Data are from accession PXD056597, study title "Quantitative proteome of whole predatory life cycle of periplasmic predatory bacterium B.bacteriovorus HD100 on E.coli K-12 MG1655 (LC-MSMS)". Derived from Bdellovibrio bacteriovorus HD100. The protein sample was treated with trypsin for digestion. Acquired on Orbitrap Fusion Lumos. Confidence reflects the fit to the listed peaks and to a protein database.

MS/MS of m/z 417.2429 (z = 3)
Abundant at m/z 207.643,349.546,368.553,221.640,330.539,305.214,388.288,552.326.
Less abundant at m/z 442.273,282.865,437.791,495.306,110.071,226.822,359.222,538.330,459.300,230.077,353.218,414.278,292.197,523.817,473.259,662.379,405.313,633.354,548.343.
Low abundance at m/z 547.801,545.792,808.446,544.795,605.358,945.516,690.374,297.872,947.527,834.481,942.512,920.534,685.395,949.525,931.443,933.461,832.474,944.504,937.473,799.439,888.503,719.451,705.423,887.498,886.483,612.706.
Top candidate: [TMTpro]-HK[TMTpro]DGGAG
Confidence in the match: 0.95
Other possibilities: none
Elemental formula: C41[13C]14H90N12[15N]4O16 | Monoisotopic mass: 1248.7072 Da | Cleavages seen: 5 of 6 | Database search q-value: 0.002 | From protein: Succinate dehydrogenase subunit B (sdhB, Q6MRP9) | Order not fixed by the main ion series: A6-G7
Matched peaks:
- 110.07: imm H
- 221.64: b1++
- 230.08: int. DGG
- 305.21: whole tag
- 414.28: a1
- 437.79: b2++
- 442.27: b1
- 495.31: b3++
- 523.82: b4++
- 552.33: b5++
- 605.36: int. K[TMTpro]DG
- 662.38: int. K[TMTpro]DGG
- 808.45: y6